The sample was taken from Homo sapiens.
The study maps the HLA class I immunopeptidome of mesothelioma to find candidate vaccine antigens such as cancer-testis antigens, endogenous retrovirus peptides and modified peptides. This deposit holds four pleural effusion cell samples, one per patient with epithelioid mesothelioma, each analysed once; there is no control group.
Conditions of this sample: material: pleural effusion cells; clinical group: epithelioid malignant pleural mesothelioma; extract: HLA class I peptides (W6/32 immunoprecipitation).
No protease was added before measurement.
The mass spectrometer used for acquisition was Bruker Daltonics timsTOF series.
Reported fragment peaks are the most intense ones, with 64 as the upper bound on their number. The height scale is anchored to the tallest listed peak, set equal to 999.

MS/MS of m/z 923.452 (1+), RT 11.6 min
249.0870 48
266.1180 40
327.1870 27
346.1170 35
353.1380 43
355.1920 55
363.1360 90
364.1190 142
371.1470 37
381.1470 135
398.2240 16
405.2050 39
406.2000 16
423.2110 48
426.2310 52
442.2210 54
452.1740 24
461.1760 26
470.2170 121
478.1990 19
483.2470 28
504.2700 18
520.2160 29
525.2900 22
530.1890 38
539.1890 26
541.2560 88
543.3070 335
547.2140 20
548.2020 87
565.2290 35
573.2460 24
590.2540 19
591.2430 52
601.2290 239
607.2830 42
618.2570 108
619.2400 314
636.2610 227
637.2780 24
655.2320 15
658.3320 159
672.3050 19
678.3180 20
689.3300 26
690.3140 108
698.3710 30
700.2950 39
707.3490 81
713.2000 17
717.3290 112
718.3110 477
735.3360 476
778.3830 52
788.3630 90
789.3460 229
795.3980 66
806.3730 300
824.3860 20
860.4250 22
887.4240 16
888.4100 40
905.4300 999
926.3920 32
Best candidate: QHDPSAVAV
Estimated probability: 99%
Modified residues: none; Elemental formula: C39H62N12O14; Calculated monoisotopic mass: 922.4508 Da; Bonds covered: 8 of 8; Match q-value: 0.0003; Source protein: Nuclear pore complex protein Nup160 (NUP160, Q12769); Protein positions: 1198-1206; Species: Homo sapiens; Neutral mass: 922.445 Da
Identified fragments: y6+ 543.31, y7+ 658.33, y8+ 795.40, b2+ 266.12, b3+ 381.15, b4+ 478.20, b5+ 565.23, b6+ 636.26, b7+ 735.34, b8+ 806.37, y6-H2O+ 525.29, b4-NH3+ 461.18, b5-H2O+ 547.21, b5-NH3+ 548.20, b6-H2O+ 618.26, b6-NH3+ 619.24, b7-H2O+ 717.33, b7-NH3+ 718.31, b8-H2O+ 788.36, b8-NH3+ 789.35, a8+ 778.38, p-H2O+ 905.43, int. PSAV 355.19, int. DPSA 371.15, int. PSAVA 426.23